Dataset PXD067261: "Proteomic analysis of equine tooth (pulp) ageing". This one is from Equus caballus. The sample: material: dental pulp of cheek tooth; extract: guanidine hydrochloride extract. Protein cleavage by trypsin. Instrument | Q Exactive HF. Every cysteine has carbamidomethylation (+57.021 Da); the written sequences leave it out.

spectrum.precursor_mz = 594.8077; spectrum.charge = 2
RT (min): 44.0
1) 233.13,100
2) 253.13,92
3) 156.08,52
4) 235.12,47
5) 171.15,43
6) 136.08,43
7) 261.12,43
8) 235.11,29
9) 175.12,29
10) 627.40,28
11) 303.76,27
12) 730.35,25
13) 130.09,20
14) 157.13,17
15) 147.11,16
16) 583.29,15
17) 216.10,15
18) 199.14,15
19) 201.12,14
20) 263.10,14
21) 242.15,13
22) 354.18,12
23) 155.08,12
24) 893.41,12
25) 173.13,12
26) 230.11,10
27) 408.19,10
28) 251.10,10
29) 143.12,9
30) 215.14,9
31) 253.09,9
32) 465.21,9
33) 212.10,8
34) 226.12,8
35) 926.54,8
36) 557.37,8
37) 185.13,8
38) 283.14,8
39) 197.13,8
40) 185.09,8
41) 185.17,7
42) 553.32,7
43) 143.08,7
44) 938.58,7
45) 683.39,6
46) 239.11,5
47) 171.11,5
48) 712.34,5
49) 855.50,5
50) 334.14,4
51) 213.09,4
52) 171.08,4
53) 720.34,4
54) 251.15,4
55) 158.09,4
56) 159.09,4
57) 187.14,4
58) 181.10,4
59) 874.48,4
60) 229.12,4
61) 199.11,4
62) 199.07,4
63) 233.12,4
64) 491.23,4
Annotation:
m/z 156.08: y1 +H
m/z 253.13: y2 +P
m/z 354.18: y3 +T
m/z 583.29: y5 +TQ
m/z 730.35: y6 +F
m/z 893.41: y7 +Y
m/z 199.14: b2 +VV
m/z 235.12: y2-H2O
m/z 465.21: y4-NH3
m/z 283.14: y5-H2O++
m/z 712.34: y6-H2O
m/z 171.15: a2
m/z 408.19: PYF internal
m/z 136.08: imm(Y)
Suggested sequence: VVPYFTQTPH
Match probability: 0.99
Next best: none in contention
Calculated monoisotopic mass: 1187.5975 Da
Mass error: +2.8 ppm
Cleavages seen: 7 of 9
Protein's organism: Equus caballus
Specificity: one end was not made by the enzyme
Order taken from the database: T6-Q7